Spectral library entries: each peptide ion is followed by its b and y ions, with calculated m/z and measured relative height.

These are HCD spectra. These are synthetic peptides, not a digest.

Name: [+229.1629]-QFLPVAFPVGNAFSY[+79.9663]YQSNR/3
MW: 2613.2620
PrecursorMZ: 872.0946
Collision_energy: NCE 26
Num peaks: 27
120.081 300 Imm-F
175.119 30 y1+
289.162 40 y2+
358.229 240 b1+
376.194 90 y3+
504.252 70 y4+
505.297 30 b2+
572.727 90 y8++
618.381 360 b3+
667.316 120 y5+
693.777 50 y11++
791.838 749 y13++
814.502 200 b5+
865.372 190 y14++
885.540 719 b6+
910.345 110 y6+
997.378 330 y7+
1032.608 999 b7+
1144.446 490 y8+
1215.483 110 y9+
1228.729 70 b9+
1285.751 40 b10+
1329.526 80 y10+
1386.547 220 y11+
1399.794 30 b11+
1485.616 60 y12+
1582.669 220 y13+

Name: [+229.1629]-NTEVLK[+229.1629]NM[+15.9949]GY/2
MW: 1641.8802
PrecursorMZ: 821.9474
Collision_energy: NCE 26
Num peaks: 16
344.213 589 b1+
445.261 270 b2+
500.181 120 y4+
572.361 959 b6++
574.303 959 b3+
629.382 979 b7++
673.372 959 b4+
702.900 999 b8++
731.410 939 b9++
786.456 729 b5+
857.439 559 y5+
970.523 490 y6+
1069.591 529 y7+
1143.714 290 b6+
1198.634 250 y8+
1299.682 360 y9+

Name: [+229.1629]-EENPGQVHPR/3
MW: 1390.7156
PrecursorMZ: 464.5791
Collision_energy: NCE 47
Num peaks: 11
175.119 779 y1+
205.119 80 y3++
272.172 899 y2+
359.213 509 b1+
409.231 210 y3+
488.255 699 b2+
508.299 320 y4+
602.298 999 b3+
636.358 140 y5+
693.379 200 y6+
756.373 100 b5+

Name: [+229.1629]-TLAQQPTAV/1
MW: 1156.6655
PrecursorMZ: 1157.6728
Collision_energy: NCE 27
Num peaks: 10
331.218 40 b1+
387.224 60 y4+
444.302 100 b2+
515.339 150 b3+
643.398 310 b4+
771.456 999 b5+
827.462 20 y8+
868.509 20 b6+
969.557 90 b7+
1040.594 190 b8+

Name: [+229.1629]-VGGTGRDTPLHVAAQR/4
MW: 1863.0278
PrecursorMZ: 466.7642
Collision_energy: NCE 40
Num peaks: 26
175.119 400 y1+
303.178 50 y2+
329.239 100 b1+
341.193 60 y6++
374.215 180 y3+
379.230 70 b6++
386.260 60 b2+
436.743 410 b7++
440.912 20 b11+++
443.282 70 b3+
445.252 999 y4+
446.262 190 y8++
487.267 559 b8++
535.793 150 b9++
544.320 739 y5+
554.299 30 y10++
592.335 659 b10++
601.351 50 b5+
660.860 70 y12++
681.379 130 y6+
768.406 30 y15++
794.463 30 y7+
891.516 30 y8+
973.526 20 b8+
1070.579 20 b9+
1183.663 30 b10+